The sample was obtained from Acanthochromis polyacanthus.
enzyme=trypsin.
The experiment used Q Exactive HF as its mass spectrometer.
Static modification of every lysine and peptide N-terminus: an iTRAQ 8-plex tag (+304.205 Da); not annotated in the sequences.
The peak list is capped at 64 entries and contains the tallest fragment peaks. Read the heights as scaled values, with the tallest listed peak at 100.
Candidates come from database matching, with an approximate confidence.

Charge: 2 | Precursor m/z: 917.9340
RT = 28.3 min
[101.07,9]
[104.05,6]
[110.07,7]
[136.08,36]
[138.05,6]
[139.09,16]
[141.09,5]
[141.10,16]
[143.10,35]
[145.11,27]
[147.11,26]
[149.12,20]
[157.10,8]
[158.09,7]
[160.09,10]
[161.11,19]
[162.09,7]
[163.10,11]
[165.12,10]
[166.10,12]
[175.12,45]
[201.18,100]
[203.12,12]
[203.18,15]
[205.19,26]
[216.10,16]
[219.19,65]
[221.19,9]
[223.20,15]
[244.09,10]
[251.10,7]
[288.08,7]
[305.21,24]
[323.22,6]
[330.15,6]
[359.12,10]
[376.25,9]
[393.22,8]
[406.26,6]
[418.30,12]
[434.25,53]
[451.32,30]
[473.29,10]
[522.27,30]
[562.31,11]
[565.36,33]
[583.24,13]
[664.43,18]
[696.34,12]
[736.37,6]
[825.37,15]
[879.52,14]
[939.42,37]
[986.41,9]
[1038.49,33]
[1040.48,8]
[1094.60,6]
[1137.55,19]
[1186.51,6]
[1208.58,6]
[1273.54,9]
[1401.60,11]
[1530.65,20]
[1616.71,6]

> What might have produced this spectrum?
EQSSISMMDEFAR - confident

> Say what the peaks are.
ion	m/z
b1	434.25
y1	175.12
y4	522.27
intact tag	305.21
y12	1401.60
b2	562.31
y8	986.41
imm. Q	101.07
y11	1273.54
y3	393.22
y1-NH3	158.09
b4	736.37
imm. M	104.05
y10	1186.51
a1	406.26

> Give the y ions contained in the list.
y1, y3, y4, y8, y10, y11 and y12.

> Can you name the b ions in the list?
b1, b2 and b4.

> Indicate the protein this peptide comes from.
Guided entry of tail-anchored proteins factor 1 (A0A3Q1GD22), residues 55 to 67.